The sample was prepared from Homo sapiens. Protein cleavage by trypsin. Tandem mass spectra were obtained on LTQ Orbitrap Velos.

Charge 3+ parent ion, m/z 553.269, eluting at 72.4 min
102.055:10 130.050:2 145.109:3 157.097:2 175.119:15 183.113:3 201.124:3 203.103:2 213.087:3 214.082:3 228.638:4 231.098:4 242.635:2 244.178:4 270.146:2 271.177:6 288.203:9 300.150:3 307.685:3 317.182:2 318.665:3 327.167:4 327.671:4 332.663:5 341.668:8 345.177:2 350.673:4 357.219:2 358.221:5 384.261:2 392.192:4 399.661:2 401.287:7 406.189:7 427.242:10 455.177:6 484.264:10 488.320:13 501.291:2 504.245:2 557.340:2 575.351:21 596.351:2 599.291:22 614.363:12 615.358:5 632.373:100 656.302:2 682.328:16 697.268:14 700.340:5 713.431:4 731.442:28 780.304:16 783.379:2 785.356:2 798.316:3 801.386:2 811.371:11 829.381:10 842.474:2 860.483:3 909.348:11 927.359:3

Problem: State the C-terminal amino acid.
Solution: Arginine, symbol R.

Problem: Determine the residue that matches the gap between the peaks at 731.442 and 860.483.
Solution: The gap equals 129.041 and corresponds to glutamate (E), which has a residue mass of 129.043.

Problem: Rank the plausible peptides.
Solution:
* [iTRAQ4plex]-VNS[Phospho]GDTEVGSSLLR, 99%

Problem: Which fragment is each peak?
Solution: 102.055 = immonium E, 145.109 = tag ion, 157.097 = int. VG, 175.119 = y1, 183.113 = int. SL-H2O, 201.124 = int. SL, 203.103 = int. TE-CO, 213.087 = int. TE-H2O, 231.098 = int. TE, 244.178 = b1, 271.177 = y2-NH3, 288.203 = y2, 307.685 = y6-H2O 2+, 345.177 = int. GSSL, 357.219 = y7-H2O 2+, 358.221 = b2, 384.261 = y3-NH3, 401.287 = y3, 427.242 = b3-H3PO4, 484.264 = b4-H3PO4, 488.320 = y4, 557.340 = y5-H2O, 575.351 = y5, 599.291 = b5-H3PO4, 614.363 = y6-H2O, 615.358 = y6-H2O iso1, 632.373 = y6, 697.268 = b5, 700.340 = b6-H3PO4, 713.431 = y7-H2O, 731.442 = y7, 780.304 = b6-H2O, 798.316 = b6, 829.381 = b7-H3PO4, 842.474 = y8-H2O, 860.483 = y8, 909.348 = b7-H2O, 927.359 = b7

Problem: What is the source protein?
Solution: E3 ubiquitin-protein ligase MYCBP2 (MYCBP2, O75592), residues 3503 to 3516.